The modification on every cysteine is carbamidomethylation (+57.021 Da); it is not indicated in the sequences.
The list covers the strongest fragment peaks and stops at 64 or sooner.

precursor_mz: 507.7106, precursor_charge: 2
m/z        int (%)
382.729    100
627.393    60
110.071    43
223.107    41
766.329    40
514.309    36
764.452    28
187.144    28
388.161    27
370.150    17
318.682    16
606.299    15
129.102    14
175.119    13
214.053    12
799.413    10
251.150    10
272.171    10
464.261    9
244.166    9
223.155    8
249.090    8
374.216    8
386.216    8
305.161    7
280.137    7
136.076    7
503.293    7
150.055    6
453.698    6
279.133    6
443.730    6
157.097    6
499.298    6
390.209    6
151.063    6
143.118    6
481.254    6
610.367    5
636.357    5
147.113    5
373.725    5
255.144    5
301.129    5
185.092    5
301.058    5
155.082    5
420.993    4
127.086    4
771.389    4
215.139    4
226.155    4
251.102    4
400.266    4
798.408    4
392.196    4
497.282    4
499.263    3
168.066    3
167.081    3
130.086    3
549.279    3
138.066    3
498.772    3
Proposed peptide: TM(ox)CGYNPR
Probability correct: 90%
Modifications: oxidation on M2 | Formula: C40H63N13O14S2 | Theoretical neutral mass: 1013.4059 Da | Precursor error: +0.7 ppm | Matched intensity: 15% | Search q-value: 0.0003 | Source protein: Protein kinase inhibitor (A0A0F7SX06)
Peak labels: 136.08 = imm(Y), 175.12 = y1, 185.09 = b2-CH4SO, 249.09 = b2, 255.14 = y2-NH3, 272.17 = y2, 386.22 = y3, 549.28 = y4, 606.30 = y5, 766.33 = y6
Probably co-isolated: SYHLNRPK [z=2] - 147.11 = y1, 244.17 = y2, 251.10 = b2, 388.16 = b3, 400.27 = y3, 514.31 = y4, 627.39 = y5, 764.45 = y6, 771.39 = b6

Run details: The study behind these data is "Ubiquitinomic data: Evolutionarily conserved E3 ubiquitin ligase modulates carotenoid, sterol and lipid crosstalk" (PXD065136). Organism of origin: Phaffia rhodozyma. Sample details: strain: CBS 6938; material: cells; time: 12 h culture; extract: K-ε-GG ubiquitin remnant peptide enrichment. Digestion protease: trypsin. Instrument: Q Exactive HF-X (fragmentation by HCD).